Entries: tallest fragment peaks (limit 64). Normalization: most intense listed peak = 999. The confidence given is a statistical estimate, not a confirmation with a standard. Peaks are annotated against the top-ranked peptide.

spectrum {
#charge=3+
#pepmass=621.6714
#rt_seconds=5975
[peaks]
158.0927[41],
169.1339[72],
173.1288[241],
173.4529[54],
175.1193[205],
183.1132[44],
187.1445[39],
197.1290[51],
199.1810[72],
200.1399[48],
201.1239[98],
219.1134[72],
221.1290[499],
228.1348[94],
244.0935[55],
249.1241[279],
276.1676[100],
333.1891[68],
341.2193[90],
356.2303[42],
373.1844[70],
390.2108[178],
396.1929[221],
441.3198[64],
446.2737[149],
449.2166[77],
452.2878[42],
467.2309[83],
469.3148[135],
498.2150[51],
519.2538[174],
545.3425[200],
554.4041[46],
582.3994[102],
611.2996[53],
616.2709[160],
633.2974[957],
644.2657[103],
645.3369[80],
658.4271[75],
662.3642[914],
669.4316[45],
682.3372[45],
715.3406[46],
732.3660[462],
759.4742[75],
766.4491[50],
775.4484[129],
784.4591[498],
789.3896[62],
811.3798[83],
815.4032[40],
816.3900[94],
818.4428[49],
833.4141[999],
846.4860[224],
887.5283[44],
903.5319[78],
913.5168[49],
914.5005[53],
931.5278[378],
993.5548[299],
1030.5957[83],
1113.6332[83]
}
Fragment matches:
175.1193  y1 +R
276.1676  y2 +T
390.2108  y3 +N
519.2538  y4 +E
633.2974  y5 +N
732.3660  y6 +V
833.4141  y7 +T
356.2303  b3 +KLN
469.3148  b4 +I
582.3994  b5 +L
669.4316  b6 +S
784.4591  b7 +D
931.5278  b8 +F
1030.5957  b9 +V
158.0927  y1-NH3
373.1844  y3-NH3
616.2709  y5-NH3
715.3406  y6-NH3
815.4032  y7-H2O
816.3900  y7-NH3
452.2878  b4-NH3
766.4491  b7-H2O
913.5168  b8-H2O
914.5005  b8-NH3
1113.6332  b10-H2O
441.3198  a4
554.4041  a5
903.5319  a8
173.1288  int(LS-CO)
183.1132  int(LS-H2O)
200.1399  int(LN-CO)
201.1239  int(LS)
228.1348  int(LN)
244.0935  int(NE)
341.2193  int(LNI)
Candidate sequences:
1) KLNILSDFVTVNENTR, confident
Modified residues: none; Formula: C81H135N23O27; Calculated monoisotopic mass: 1861.9898 Da; Precursor error: +1.4 ppm; Matched intensity: 58%; Bonds covered: 13 of 15; Source protein: 1-phosphofructokinase (pfkB, D5RB97); Measured neutral mass: 1861.992 Da; Stretches of unproven order: K1-N3
Probably co-isolated: AMSHALAEYGATLVLASR, 3+, precursor 620.99. Ions: y3 333.1891, y4 446.2737, b5 498.2150, y5 545.3425, b6 611.2996, y6 658.4271, b7 682.3372, y7 759.4742, b8 811.3798, y9 887.5283

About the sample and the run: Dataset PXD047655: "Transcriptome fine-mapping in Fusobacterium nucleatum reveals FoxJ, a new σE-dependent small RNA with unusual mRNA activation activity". The sample was sourced from Fusobacterium nucleatum subsp. nucleatum ATCC 23726. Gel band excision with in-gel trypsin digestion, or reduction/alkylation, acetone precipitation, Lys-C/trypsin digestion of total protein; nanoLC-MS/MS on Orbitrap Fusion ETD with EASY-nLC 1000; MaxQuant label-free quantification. Conditions of this sample: strain: ATCC 23726; material: cells; genome: NZ_CP028109.1. Proteins were subjected to digestion with trypsin. The instrument was Orbitrap Fusion, and the fragmentation method was HCD.